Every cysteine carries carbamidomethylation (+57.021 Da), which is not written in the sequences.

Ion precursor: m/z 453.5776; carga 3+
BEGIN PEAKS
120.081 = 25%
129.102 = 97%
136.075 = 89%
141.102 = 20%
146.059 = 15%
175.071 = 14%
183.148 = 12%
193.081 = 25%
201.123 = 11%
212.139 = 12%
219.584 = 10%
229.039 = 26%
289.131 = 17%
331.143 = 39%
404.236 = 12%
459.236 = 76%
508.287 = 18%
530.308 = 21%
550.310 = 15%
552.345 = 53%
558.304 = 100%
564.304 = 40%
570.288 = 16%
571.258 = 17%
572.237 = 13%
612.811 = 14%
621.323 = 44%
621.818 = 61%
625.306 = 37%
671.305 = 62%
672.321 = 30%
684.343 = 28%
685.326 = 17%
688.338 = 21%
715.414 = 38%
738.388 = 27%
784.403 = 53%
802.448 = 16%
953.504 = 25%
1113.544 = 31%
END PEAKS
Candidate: KCGLVIGRGGENV 99%
Modifications: only the fixed ones
Monoisotopic mass: 1357.7136 Da
Precursor mass error: -1.9 ppm
Intensity explained: 38%
Protein's organism: Homo sapiens
Residues the ladder does not order: K1-C2, G3-L4, G7-E11
Interpreted peaks:
BEGIN PEAKS
120.081 = 25% <unknown>
129.102 = 97% <unknown>
136.075 = 89% <unknown>
141.102 = 20% <unknown>
146.059 = 15% <unknown>
175.071 = 14% <unknown>
183.148 = 12% <unknown>
193.081 = 25% <unknown>
201.123 = 11% <unknown>
212.139 = 12% <unknown>
219.584 = 10% <unknown>
229.039 = 26% <unknown>
289.131 = 17% <b2>
331.143 = 39% <internal CGL>
404.236 = 12% <unknown>
459.236 = 76% <b4>
508.287 = 18% <unknown>
530.308 = 21% <a5>
550.310 = 15% <unknown>
552.345 = 53% <unknown>
558.304 = 100% <b5>
564.304 = 40% <b11++>
570.288 = 16% <unknown>
571.258 = 17% <unknown>
572.237 = 13% <unknown>
612.811 = 14% <b12-NH3++>
621.323 = 44% <b12++>
621.818 = 61% <unknown>
625.306 = 37% <unknown>
671.305 = 62% <y7-NH3>
672.321 = 30% <unknown>
684.343 = 28% <unknown>
685.326 = 17% <unknown>
688.338 = 21% <y7>
715.414 = 38% <unknown>
738.388 = 27% <unknown>
784.403 = 53% <y8-NH3>
802.448 = 16% <unknown>
953.504 = 25% <unknown>
1113.544 = 31% <unknown>
END PEAKS

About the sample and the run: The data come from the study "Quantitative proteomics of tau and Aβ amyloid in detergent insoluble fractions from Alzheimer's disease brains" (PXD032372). Taxonomy: Homo sapiens. Experimental condition: material: frontal cortex; clinical group: Alzheimer's disease. Enzyme used for proteolysis: Lys-N. Spectra from Orbitrap Eclipse, fragmentation method HCD.